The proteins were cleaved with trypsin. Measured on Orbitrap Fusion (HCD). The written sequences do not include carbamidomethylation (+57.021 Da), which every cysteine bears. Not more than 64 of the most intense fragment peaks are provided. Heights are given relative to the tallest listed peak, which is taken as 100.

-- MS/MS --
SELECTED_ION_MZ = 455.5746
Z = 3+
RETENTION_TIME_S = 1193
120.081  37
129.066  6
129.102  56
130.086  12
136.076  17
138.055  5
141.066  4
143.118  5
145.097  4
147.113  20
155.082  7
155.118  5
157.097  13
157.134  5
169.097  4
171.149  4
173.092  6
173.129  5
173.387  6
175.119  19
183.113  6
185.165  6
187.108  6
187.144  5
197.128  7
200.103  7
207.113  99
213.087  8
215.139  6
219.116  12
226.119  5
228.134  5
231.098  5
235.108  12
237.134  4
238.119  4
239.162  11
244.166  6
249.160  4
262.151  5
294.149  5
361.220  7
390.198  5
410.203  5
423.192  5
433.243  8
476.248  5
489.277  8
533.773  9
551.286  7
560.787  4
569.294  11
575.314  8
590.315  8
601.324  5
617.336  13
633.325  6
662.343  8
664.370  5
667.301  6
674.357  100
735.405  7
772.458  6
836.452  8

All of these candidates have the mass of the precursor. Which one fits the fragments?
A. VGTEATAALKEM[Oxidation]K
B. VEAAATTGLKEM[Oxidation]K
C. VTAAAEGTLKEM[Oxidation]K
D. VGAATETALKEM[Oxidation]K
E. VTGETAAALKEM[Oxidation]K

Selected: D, VGAATETALKEM[Oxidation]K. b and y ions that find a matching peak: 8 for A, 6 for B, 7 for C, 12 for D and 7 for E.

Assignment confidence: high, 99%
What each peak is:
ion	m/z
a2	129.102
y1-NH3	130.086
y1	147.113
b2	157.097
int(GAA)	200.103
b3	228.134
y2	294.149
y3	423.192
y9(2+)	533.773
y4	551.286
y10-NH3(2+)	560.787
y10(2+)	569.294
y12-CH4SO(2+)	601.324
y12(2+)	633.325
y5	664.370
y6	735.405
y7-CH4SO	772.458
y7	836.452